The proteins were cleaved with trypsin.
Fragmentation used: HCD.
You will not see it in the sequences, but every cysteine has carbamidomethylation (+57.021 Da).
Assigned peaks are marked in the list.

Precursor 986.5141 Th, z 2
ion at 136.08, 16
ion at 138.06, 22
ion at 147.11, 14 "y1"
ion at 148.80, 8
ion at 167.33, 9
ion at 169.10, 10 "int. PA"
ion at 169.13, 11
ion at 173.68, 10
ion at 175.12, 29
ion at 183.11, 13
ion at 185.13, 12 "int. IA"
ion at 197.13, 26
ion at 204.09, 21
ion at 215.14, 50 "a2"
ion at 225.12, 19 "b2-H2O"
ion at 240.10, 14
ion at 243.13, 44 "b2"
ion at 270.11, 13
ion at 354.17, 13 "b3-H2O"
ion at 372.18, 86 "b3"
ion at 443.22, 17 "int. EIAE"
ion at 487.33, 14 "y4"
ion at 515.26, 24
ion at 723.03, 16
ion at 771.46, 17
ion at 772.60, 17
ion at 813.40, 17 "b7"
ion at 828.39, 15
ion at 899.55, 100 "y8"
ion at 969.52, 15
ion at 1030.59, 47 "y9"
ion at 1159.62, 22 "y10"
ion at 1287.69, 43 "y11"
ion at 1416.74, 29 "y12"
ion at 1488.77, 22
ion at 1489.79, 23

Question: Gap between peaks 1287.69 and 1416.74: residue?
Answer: Here the gap is 129.05, a match for glutamate (E) with its residue mass of 129.04.

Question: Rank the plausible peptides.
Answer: EIEIAEQEMPALMALRK
Confidence: almost certain